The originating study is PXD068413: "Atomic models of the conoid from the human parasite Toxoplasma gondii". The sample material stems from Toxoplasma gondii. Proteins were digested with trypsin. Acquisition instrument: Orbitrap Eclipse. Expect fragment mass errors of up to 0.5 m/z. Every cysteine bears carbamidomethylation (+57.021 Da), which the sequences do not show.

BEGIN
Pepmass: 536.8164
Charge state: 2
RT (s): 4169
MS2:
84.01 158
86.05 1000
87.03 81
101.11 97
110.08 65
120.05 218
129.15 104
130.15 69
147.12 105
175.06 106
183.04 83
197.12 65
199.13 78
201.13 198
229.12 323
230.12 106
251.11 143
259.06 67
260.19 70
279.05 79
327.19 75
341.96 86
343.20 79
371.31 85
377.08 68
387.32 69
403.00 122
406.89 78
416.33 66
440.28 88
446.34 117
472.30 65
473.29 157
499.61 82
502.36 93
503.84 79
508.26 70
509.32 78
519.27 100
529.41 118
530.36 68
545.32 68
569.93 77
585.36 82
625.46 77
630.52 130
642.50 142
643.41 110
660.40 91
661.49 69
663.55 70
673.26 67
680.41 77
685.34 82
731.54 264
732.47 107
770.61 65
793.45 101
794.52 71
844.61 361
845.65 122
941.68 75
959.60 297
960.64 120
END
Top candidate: IDLTQIELK
How sure: 99%
Mods: none
Formula: C48H85N11O16
Theoretical neutral mass: 1071.6176 Da
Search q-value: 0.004
Organism: Toxoplasma gondii
Annotated peaks: y_1+ = 147.12, y_2+ = 260.19, y_4+ = 502.36, y_5+ = 630.52, y_6+ = 731.54, y_7+ = 844.61, y_8+ = 959.60, b_2+ = 229.12, y_1-H2O+ = 129.15, y_3-H2O+ = 371.31, y_8-H2O+ = 941.68, a_2+ = 201.13, y_6+ M+1 = 732.47, y_7+ M+1 = 845.65, y_8+ M+1 = 960.64